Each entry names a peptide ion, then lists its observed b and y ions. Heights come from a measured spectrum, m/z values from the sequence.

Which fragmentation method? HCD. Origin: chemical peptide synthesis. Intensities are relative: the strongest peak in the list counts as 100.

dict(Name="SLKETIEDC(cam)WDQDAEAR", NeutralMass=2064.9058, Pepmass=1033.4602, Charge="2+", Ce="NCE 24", ions=[(175.119, 15, "y1"), (246.156, 35, "y2"), (329.218, 16, "b3"), (375.199, 7, "y3"), (446.236, 45, "y4"), (458.261, 49, "b4"), (559.309, 29, "b5"), (561.263, 21, "y5"), (672.393, 39, "b6"), (689.321, 47, "y6"), (801.435, 24, "b7"), (804.348, 32, "y7"), (916.462, 54, "b8"), (933.402, 100, "y15(2+)"), (990.428, 30, "y8"), (1076.493, 7, "b9"), (1150.458, 56, "y9"), (1262.572, 16, "b10"), (1265.485, 57, "y10"), (1377.599, 27, "b11"), (1394.528, 92, "y11"), (1505.658, 5, "b12"), (1507.612, 39, "y12"), (1608.659, 46, "y13"), (1620.685, 19, "b13"), (1737.702, 35, "y14"), (1820.764, 6, "b15")])

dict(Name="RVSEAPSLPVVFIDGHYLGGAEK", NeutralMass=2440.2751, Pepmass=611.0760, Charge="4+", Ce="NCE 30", ions=[(147.113, 17, "y1"), (276.155, 3, "y2"), (320.674, 5, "b6(2+)"), (364.190, 5, "b7(2+)"), (404.214, 3, "y4"), (420.732, 4, "b8(2+)"), (437.725, 3, "y8(2+)"), (461.235, 16, "y5"), (466.235, 13, "y9(2+)"), (469.259, 7, "b9(2+)"), (472.251, 20, "b4"), (523.749, 11, "y10(2+)"), (534.616, 70, "y15(3+)"), (543.289, 66, "b5"), (572.310, 7, "y16(3+)"), (574.320, 20, "y6"), (580.291, 23, "y11(2+)"), (633.672, 4, "y18(3+)"), (653.825, 52, "y12(2+)"), (700.365, 7, "y20(3+)"), (703.359, 93, "y13(2+)"), (727.373, 86, "b7"), (729.376, 11, "y21(3+)"), (737.383, 20, "y7"), (752.893, 25, "y14(2+)"), (762.399, 4, "y22(3+)"), (801.420, 100, "y15(2+)"), (840.457, 88, "b8"), (874.442, 5, "y8"), (901.478, 3, "y17(2+)"), (931.463, 18, "y9"), (950.004, 3, "y18(2+)"), (1036.579, 3, "b10"), (1046.490, 35, "y10"), (1159.574, 18, "y11"), (1306.643, 17, "y12"), (1405.711, 7, "y13")])

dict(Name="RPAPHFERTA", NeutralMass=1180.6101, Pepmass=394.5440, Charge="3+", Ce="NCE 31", ions=[(254.161, 13, "b2"), (280.159, 14, "b5(2+)"), (325.198, 100, "b3"), (347.204, 8, "y3"), (380.690, 7, "y6(2+)"), (422.251, 31, "b4"), (429.217, 9, "y7(2+)"), (476.246, 29, "y4"), (559.310, 14, "b5"), (623.315, 90, "y5"), (760.374, 20, "y6"), (857.426, 7, "y7")])

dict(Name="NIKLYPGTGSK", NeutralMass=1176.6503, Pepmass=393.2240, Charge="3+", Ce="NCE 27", ions=[(147.113, 27, "y1"), (196.611, 3, "y4(2+)"), (228.134, 17, "b2"), (234.145, 9, "y2"), (273.648, 90, "y6(2+)"), (291.166, 42, "y3"), (356.229, 9, "b3"), (392.214, 32, "y4"), (444.253, 22, "b8(2+)"), (449.235, 81, "y5"), (469.313, 52, "b4"), (475.769, 17, "y9(2+)"), (516.280, 6, "b10(2+)"), (532.311, 5, "y10(2+)"), (546.288, 100, "y6"), (632.377, 34, "b5"), (709.352, 11, "y7"), (822.436, 7, "y8")])

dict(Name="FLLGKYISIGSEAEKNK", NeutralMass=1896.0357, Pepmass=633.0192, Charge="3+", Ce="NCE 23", ions=[(147.113, 7, "y1"), (261.156, 67, "y2"), (261.160, 67, "b2"), (295.169, 3, "y5(2+)"), (359.690, 2, "y6(2+)"), (374.244, 8, "b3"), (389.251, 6, "y3"), (403.206, 10, "y7(2+)"), (431.717, 20, "y8(2+)"), (461.773, 4, "b8(2+)"), (488.259, 12, "y9(2+)"), (518.293, 6, "y4"), (531.775, 9, "y10(2+)"), (546.826, 4, "b10(2+)"), (559.360, 2, "b5"), (589.330, 18, "y5"), (590.342, 6, "b11(2+)"), (654.864, 3, "b12(2+)"), (669.849, 14, "y12(2+)"), (718.373, 6, "y6"), (722.424, 4, "b6"), (733.896, 7, "y13(2+)"), (754.903, 4, "b14(2+)"), (762.407, 50, "y14(2+)"), (805.405, 10, "y7"), (818.949, 100, "y15(2+)"), (818.951, 100, "b15(2+)"), (835.508, 7, "b7"), (862.427, 30, "y8"), (875.491, 9, "y16(2+)"), (875.972, 12, "b16(2+)"), (922.540, 13, "b8"), (975.511, 3, "y9"), (1035.624, 4, "b9"), (1062.543, 4, "y10"), (1092.645, 3, "b10")])

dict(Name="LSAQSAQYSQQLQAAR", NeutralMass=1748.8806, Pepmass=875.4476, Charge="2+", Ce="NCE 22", ions=[(175.119, 43, "y1"), (246.156, 39, "y2"), (317.193, 62, "y3"), (400.219, 44, "b4"), (445.252, 65, "y4"), (487.251, 14, "b5"), (558.336, 37, "y5"), (739.871, 32, "y13(2+)"), (775.390, 50, "y14(2+)"), (814.453, 33, "y7"), (818.906, 16, "y15(2+)"), (849.410, 27, "b8"), (901.485, 89, "y8"), (936.442, 18, "b9"), (1064.548, 100, "y9"), (1192.607, 100, "y10"), (1263.644, 40, "y11"), (1305.643, 23, "b12"), (1350.676, 58, "y12"), (1575.776, 17, "b15")])

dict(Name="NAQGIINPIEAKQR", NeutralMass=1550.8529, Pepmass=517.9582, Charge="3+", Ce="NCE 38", ions=[(175.119, 12, "y1"), (186.087, 29, "b2"), (251.658, 1, "y4(2+)"), (303.178, 9, "y2"), (314.146, 12, "b3"), (316.180, 1, "y5(2+)"), (371.167, 5, "b4"), (372.722, 4, "y6(2+)"), (421.248, 51, "y7(2+)"), (431.272, 9, "y3"), (478.270, 19, "y8(2+)"), (484.251, 3, "b5"), (502.310, 33, "y4"), (534.812, 5, "y9(2+)"), (591.354, 1, "y10(2+)"), (597.336, 2, "b6"), (619.864, 3, "y11(2+)"), (631.352, 68, "y5"), (711.378, 2, "b7"), (744.436, 18, "y6"), (841.489, 100, "y7"), (955.532, 46, "y8"), (1068.616, 19, "y9"), (1181.700, 1, "y10"), (1238.722, 2, "y11"), (1249.690, 2, "b12")])

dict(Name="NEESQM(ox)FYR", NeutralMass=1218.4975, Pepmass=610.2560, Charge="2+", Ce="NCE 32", ions=[(175.119, 45, "y1"), (244.093, 94, "b2"), (338.182, 44, "y2"), (373.135, 38, "b3"), (380.676, 3, "y5(2+)"), (424.192, 4, "y6(2+)"), (460.167, 4, "b4"), (485.251, 57, "y3"), (588.226, 1, "b5"), (632.286, 50, "y4"), (735.261, 1, "b6"), (760.345, 28, "y5"), (847.377, 100, "y6"), (976.419, 95, "y7"), (1105.462, 5, "y8")])